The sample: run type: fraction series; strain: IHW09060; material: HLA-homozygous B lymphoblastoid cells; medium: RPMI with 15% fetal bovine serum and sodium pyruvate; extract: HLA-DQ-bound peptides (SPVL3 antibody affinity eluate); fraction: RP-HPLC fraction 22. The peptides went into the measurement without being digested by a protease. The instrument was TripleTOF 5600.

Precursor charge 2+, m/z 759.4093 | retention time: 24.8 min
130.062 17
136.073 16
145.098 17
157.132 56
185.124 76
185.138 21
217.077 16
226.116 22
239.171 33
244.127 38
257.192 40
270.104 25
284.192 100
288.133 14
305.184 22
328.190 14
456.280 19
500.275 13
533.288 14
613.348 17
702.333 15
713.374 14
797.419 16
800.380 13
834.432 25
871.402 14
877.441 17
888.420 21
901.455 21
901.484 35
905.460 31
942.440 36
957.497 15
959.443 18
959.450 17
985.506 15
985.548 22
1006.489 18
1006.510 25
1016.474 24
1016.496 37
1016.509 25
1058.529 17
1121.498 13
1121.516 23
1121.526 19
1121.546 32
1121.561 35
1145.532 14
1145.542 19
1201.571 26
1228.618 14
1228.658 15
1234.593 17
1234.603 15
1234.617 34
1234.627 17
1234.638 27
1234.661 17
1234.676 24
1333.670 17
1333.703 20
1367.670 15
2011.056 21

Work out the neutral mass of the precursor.
1516.804 Da [(m/z − 1.00728) × 2].

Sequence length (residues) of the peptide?
Residue count: 15.

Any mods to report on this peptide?
None to report.

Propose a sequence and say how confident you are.
1) AIVLDTASDVLDKAS, probability 0.99

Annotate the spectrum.
284.192 [b3]; 185.124 [b2]; 157.132 [a2]; 1234.617 [y12]; 905.460 [y9]; 834.432 [y8]; 1006.510 [y10]; 305.184 [y3]; 888.420 [y9-NH3]; 456.280 [internal VLDK]; 1121.526 [y11]; 1333.670 [y13]; 613.348 [b6]; 985.506 [b10]; 328.190 [internal VLD]; 533.288 [y5]

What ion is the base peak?
The peak at m/z 284.192 is the ion b3, which here means the first 3 residues (AIV), charge 1+.